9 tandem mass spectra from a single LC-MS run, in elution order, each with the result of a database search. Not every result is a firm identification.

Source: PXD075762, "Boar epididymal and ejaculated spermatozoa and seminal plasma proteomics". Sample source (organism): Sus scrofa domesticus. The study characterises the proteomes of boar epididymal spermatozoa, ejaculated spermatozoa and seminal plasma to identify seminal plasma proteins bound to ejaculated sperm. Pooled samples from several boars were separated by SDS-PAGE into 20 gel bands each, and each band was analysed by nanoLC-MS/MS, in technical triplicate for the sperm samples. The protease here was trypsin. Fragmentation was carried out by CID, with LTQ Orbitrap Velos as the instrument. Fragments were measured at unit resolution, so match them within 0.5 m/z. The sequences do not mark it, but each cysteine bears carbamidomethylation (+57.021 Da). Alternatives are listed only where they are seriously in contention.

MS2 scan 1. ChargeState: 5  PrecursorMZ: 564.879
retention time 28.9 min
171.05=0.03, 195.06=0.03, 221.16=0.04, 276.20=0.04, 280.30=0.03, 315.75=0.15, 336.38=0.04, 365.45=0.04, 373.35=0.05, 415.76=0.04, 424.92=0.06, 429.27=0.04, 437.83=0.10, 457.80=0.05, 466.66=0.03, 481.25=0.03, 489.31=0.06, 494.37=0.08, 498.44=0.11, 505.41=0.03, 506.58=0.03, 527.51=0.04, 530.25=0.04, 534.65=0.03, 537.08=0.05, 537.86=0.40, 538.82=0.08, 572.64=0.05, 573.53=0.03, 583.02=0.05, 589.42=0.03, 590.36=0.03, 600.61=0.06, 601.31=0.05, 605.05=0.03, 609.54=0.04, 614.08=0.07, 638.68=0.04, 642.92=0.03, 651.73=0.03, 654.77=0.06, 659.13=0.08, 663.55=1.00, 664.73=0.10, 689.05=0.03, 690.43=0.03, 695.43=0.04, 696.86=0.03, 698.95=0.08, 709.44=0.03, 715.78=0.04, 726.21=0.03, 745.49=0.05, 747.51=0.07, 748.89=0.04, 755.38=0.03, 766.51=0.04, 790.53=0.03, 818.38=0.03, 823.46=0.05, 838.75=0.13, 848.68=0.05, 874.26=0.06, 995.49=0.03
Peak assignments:
- b2, 171.05
- y6++, 315.75
- y8++, 437.83
- y10++, 537.86
- b17++, 838.75
Best match: AVVVHAGEDDLGRGGNQASLEN[Deamidated]GNAGRR
Probability: 85%
Other contenders: AVVVHAGEDDLGRGGNQASLENGN[Deamidated]AGRR [5%]
Share of listed intensity explained: 18%; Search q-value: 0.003; Residues the ladder does not order: A1-V2, V3-Q17, S19-L20, E21-N22, G23-R28

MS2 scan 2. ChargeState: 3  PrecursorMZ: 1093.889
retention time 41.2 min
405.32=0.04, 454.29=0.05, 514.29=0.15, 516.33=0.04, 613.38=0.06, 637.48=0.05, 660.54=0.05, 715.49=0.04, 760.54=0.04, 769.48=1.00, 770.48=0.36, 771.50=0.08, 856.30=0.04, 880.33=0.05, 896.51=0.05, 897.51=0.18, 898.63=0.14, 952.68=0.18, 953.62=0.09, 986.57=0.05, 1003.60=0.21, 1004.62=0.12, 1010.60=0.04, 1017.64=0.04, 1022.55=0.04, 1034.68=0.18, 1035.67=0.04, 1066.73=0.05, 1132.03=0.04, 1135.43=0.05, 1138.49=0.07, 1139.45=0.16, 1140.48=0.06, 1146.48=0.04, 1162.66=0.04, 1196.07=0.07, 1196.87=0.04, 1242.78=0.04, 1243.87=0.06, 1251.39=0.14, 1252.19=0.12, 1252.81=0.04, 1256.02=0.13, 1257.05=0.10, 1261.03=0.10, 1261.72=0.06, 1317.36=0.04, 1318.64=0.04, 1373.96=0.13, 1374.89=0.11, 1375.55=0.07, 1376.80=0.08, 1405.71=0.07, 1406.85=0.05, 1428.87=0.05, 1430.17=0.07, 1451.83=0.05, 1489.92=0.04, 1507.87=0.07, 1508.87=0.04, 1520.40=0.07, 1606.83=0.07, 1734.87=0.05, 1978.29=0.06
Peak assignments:
- b3, 405.32
- y5, 514.29
- b4-NH3, 516.33
- b6, 760.54
- y8, 769.48
- y8 M+1, 770.48
- y9, 897.51
- y19++, 952.68
- b8-NH3, 986.57
- b8, 1003.60
- b8 M+1, 1004.62
- y10-NH3, 1017.64
- y10, 1034.68
- y10 M+1, 1035.67
- y21++, 1066.73
- y23++, 1138.49
- y11, 1162.66
- y24++, 1196.07
- b11-H2O, 1242.78
- y25-H2O++, 1251.39
- b23++, 1256.02
- y12, 1261.72
- y13, 1318.64
- y27++, 1373.96
- y14, 1405.71
- y14 M+1, 1406.85
- y28-H2O++, 1428.87
Best match: KIYQNIQDGSLDLNAAESGVQHKPSAPQGGR isolated at M+1
Probability: 70%
Other contenders: KIYQNIQ[Deamidated]DGSLDLNAAESGVQHKPSAPQGGR [5%]; KIYQNIQDGSLDLN[Deamidated]AAESGVQHKPSAPQGGR [5%]

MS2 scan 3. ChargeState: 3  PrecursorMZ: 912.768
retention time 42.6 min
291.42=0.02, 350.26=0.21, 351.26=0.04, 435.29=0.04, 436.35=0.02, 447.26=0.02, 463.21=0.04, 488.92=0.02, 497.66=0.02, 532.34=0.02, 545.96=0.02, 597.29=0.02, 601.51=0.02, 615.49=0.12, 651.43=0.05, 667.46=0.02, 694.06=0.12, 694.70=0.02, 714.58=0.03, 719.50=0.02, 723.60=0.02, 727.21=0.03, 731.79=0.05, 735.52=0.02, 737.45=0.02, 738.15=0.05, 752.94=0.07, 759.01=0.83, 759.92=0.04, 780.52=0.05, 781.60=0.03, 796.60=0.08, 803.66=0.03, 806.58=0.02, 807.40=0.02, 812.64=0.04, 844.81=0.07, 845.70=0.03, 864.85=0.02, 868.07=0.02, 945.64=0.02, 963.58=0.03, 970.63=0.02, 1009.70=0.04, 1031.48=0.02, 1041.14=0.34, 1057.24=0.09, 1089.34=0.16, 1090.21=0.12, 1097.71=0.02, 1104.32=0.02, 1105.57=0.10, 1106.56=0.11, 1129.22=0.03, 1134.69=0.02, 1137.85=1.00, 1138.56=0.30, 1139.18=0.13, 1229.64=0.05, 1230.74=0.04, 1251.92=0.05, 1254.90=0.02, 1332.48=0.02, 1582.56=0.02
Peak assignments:
- b3, 350.26
- b3 M+1, 351.26
- a4, 435.29
- b4, 463.21
- a5, 532.34
- y10++ or y5-NH3, 615.49
- y17+++, 694.06
- y6, 719.50
- y19+++, 759.01
- y20+++, 796.60
- y13++, 812.64
- b17++, 1009.70
- y17-H2O++, 1031.48
- y18++, 1089.34
- y19++, 1137.85
- y10, 1229.64
- y10 M+1, 1230.74
- y21++, 1251.92
Best match: SFDIPPPPM[Oxidation]DEKHPYYSSISKER
Probability: 35%

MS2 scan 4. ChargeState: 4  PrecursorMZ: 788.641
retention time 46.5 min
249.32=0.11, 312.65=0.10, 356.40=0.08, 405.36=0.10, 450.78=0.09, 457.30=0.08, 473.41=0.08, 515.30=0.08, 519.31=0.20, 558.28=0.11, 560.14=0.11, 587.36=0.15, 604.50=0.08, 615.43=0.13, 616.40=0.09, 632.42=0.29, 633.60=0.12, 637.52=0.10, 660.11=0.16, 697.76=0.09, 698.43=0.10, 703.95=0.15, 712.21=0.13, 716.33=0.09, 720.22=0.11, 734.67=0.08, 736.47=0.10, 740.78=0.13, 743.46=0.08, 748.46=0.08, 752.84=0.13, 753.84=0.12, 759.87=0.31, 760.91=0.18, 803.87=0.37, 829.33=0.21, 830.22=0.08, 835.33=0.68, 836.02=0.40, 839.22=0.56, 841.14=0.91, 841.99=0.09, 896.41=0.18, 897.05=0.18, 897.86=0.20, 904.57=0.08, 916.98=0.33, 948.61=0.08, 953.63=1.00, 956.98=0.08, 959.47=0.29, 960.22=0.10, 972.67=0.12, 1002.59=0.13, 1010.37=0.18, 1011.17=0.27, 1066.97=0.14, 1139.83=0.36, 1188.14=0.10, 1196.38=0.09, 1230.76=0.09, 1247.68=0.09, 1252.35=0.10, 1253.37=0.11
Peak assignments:
- b3, 405.36
- y5, 515.30
- b4, 519.31
- y17+++, 560.14
- a5, 604.50
- b5, 632.42
- b5 M+1, 633.60
- y14++, 703.95
- b6-NH3, 743.46
- y23+++, 759.87
- y16++, 803.87
- y17++, 839.22
- y25+++, 841.14
- y18++, 896.41
- a8, 904.57
- b17++, 916.98
- y28+++, 959.47
- y20++, 1010.37
- y21++, 1066.97
- b11, 1247.68
Best match: IYQNIQDGSLDLNAAESGVQHKPSAPQ[Deamidated]GGR
Probability: 75%
Other contenders: IYQNIQDGSLDLNAAESGVQ[Deamidated]HKPSAPQGGR [15%]

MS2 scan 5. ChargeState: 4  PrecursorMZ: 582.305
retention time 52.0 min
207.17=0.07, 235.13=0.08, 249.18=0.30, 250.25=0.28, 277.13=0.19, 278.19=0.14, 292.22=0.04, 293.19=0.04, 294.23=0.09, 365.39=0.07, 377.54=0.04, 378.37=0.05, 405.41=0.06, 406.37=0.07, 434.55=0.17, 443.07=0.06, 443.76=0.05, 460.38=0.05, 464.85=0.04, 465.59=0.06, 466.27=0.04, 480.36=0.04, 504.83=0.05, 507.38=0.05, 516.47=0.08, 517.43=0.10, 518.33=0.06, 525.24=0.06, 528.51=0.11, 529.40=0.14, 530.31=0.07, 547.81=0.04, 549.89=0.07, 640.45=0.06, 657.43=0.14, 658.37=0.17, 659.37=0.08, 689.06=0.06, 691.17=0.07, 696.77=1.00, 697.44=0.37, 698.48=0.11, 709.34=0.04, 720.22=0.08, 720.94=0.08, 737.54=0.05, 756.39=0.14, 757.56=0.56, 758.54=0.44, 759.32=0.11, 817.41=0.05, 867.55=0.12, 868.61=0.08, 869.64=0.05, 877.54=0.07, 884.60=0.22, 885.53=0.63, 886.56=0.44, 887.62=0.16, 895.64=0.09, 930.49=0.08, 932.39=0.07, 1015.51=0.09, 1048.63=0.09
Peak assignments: none made
Best match: unassigned

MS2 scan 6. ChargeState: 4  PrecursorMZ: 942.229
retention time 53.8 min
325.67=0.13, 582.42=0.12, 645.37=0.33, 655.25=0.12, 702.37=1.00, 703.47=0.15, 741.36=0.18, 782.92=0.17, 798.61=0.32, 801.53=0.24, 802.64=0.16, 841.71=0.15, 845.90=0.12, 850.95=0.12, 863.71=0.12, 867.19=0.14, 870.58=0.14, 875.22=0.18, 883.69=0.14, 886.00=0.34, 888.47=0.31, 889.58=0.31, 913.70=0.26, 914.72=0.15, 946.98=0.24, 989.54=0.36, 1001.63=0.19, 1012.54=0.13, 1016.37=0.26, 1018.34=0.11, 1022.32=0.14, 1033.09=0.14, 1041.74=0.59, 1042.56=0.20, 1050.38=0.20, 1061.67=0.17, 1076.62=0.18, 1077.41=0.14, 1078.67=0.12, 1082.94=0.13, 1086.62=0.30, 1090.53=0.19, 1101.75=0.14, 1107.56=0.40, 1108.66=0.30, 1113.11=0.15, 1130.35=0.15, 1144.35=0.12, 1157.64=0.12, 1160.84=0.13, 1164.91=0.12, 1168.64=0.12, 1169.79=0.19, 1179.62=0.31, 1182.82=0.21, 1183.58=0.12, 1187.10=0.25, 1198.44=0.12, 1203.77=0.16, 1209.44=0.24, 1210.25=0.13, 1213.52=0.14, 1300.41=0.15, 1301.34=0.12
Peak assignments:
- y6, 645.37
- y7, 702.37
- y7 M+1, 703.47
- y8, 801.53
- y8 M+1, 802.64
- y9, 888.47
- b17++, 946.98
- y10, 989.54
- y19++ or a9, 1001.63
- b9-NH3, 1012.54
- y11, 1076.62
- y21++, 1086.62
- y31+++, 1090.53
- b22++, 1209.44
Best match: KIQQGLFDVHNEANGIKIGPQQ[Deamidated]CISTSVGPSASQR
Probability: 30%
Other contenders: KIQQGLFDVHNEAN[Deamidated]GIKIGPQQCISTSVGPSASQR [15%]; KIQQGLFDVHNEANGIKIGPQ[Deamidated]QCISTSVGPSASQR [10%]; KIQQGLFDVHN[Deamidated]EANGIKIGPQQCISTSVGPSASQR [10%]

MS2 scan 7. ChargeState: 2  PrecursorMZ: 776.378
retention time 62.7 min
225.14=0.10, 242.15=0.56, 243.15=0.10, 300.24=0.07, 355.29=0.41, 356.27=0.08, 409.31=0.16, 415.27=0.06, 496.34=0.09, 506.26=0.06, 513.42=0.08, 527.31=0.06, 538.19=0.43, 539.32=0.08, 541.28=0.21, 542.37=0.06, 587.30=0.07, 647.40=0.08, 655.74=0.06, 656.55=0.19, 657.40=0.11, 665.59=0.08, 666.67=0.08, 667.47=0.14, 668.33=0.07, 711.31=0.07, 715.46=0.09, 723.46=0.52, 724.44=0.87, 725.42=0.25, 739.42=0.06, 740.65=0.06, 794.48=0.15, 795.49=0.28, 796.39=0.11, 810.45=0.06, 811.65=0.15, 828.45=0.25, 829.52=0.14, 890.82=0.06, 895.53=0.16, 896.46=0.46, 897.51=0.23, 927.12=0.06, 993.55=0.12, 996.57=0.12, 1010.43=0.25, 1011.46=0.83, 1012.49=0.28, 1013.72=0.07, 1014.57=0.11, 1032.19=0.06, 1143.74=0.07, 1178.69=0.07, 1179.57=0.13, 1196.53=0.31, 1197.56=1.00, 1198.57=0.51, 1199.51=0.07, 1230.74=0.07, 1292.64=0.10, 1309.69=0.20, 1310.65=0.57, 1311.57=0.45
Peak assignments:
- b2-NH3, 225.14
- b2, 242.15
- b3, 355.29
- b3 M+1, 356.27
- y3, 409.31
- y9++, 506.26
- a4, 513.42
- y4, 538.19
- y4 M+1, 539.32
- b4, 541.28
- b4 M+1, 542.37
- y5, 667.47
- y5 M+1, 668.33
- y6, 724.44
- y6 M+1, 725.42
- b6-H2O, 739.42
- y7, 795.49
- y7 M+1, 796.39
- b7-H2O, 810.45
- b7, 828.45
- b7 M+1, 829.52
- y8, 896.46
- y8 M+1, 897.51
- y9-H2O, 993.55
- b9-H2O, 996.57
- y9, 1011.46
- y9 M+1, 1012.49
- b9, 1014.57
- b10, 1143.74
- y10-H2O, 1179.57
- y10, 1197.56
- y10 M+1, 1198.57
- b11, 1230.74
- y11-H2O, 1292.64
- y11, 1310.65
- y11 M+1, 1311.57
Best match: LQIWDTAGQ[Deamidated]ESFR
Probability: 98%
Share of listed intensity explained: 74%; Residues the ladder does not order: L1-Q2, F12-R13

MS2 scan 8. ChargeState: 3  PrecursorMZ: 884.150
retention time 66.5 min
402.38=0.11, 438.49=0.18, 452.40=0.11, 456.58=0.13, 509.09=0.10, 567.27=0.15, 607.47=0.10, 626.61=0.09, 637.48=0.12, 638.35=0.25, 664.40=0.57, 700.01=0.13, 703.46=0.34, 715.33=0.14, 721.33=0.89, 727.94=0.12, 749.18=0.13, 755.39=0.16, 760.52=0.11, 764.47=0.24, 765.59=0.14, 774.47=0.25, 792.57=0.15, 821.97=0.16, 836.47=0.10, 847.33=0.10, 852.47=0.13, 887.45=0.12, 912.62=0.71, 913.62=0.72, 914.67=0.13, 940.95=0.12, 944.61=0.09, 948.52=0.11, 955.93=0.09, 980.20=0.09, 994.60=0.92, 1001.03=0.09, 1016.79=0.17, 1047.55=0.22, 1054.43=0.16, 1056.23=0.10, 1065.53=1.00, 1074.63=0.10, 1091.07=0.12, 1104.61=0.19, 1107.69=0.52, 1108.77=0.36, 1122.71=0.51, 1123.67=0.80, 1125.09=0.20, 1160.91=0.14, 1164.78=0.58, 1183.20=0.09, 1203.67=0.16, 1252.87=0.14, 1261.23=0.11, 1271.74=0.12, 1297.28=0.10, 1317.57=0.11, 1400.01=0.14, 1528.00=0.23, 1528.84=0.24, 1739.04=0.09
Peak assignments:
- y3, 402.38
- b11++, 700.01
- y6 or b6-NH3, 715.33
- b12++, 764.47
- y14++, 821.97
- y8, 913.62
- y8 M+1, 914.67
- b9, 1107.69
- b9 M+1, 1108.77
- y10, 1123.67
- b19++, 1125.09
- y19-H2O++, 1160.91
- b12, 1528.00
- b12 M+1, 1528.84
- y15-NH3, 1739.04
Best match: KLAQQYYLVYQEPIPTAQ[Deamidated]LVQR
Probability: 20%
Other contenders: KLAQQYYLVYQ[Deamidated]EPIPTAQLVQR [15%]; KLAQQYYLVYQEPIPTAQLVQR isolated at M+1 [10%]; KLAQQ[Deamidated]YYLVYQEPIPTAQLVQR [5%]

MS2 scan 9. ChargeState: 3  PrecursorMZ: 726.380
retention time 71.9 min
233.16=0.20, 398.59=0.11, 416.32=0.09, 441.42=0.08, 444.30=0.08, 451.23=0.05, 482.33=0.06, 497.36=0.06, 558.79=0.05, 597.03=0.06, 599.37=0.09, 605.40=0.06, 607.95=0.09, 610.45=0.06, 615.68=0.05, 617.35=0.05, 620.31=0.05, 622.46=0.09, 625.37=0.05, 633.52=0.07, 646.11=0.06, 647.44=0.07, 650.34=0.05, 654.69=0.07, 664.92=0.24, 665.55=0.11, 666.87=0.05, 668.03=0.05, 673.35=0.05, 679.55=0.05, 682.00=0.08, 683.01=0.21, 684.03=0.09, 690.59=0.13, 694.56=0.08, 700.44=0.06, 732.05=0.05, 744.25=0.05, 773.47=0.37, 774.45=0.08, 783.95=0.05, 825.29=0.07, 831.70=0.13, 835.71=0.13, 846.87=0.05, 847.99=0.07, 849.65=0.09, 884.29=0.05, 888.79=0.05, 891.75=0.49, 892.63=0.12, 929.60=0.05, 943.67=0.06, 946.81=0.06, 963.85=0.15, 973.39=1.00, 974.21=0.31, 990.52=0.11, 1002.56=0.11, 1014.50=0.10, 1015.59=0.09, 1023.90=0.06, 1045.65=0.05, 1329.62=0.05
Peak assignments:
- y8++, 416.32
- y4-NH3, 444.30
- b15++, 673.35
- y8, 831.70
- b19-H2O++, 849.65
- y10, 973.39
- y10 M+1, 974.21
- b10, 990.52
Best match: HQPPESTAAAAAAAAAADISARK isolated at M+1
Probability: 40%
Other contenders: IHNANPELTDGQIQAMLRR [10%]